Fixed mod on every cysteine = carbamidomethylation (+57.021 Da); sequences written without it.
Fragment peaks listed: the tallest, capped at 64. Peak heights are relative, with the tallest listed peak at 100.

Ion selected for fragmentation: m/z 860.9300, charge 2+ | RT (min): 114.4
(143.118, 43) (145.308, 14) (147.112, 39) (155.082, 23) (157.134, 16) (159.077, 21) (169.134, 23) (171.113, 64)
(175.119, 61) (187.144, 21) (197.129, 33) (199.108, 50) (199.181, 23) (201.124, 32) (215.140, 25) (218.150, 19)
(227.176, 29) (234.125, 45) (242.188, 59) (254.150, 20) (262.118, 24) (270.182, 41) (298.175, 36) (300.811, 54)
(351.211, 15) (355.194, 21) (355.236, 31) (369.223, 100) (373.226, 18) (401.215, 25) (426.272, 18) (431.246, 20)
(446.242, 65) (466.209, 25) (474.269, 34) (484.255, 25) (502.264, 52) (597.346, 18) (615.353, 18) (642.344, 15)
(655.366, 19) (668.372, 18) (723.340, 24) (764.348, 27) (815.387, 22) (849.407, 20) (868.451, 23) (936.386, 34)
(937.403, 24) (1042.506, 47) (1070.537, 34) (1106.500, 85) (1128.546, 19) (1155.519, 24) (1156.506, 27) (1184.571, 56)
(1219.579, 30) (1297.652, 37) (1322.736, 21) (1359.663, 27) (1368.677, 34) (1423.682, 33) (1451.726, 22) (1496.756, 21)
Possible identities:
1) TPVGFIGLGN[Deamidated]M[Oxidation]GNPMAK [80%]
2) TPVGFIGLGNM[Oxidation]GN[Deamidated]PMAK [10%]
The site of the modification is ambiguous.
Species: Rattus norvegicus; Precursor neutral mass: 1719.845 Da
Peak assignments (top candidate): 147.112: y1 | 218.150: y2 | 446.242: y4 | 764.348: y7 | 936.386: y9 | 1106.500: y11 | 1219.579: y12 | 1423.682: y14 | 199.108: b2 | 298.175: b3 | 355.194: b4 | 502.264: b5 | 615.353: b6 | 201.124: y2-17 | 1359.663: y14-64 | 484.255: b5-18 | 597.346: b6-18 | 171.113: a2 | 270.182: a3 | 474.269: a5 | 254.150: internal PVG | 401.215: internal PVGF

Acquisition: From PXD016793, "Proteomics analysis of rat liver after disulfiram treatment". Source organism: Rattus norvegicus. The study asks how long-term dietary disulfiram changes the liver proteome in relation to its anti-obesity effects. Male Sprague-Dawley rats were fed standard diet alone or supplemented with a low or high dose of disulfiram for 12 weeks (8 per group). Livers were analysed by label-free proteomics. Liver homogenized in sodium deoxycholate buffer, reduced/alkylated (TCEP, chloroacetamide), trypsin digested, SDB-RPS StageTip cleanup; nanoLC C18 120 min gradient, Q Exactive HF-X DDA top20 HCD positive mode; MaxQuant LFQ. Conditions of this sample: strain: Sprague-Dawley; material: liver; treatment: none (standard diet alone); dose: 0 mg/kg body weight; medium: standard diet; time: 12 weeks. The protease used was trypsin. Peptide fragmentation: HCD.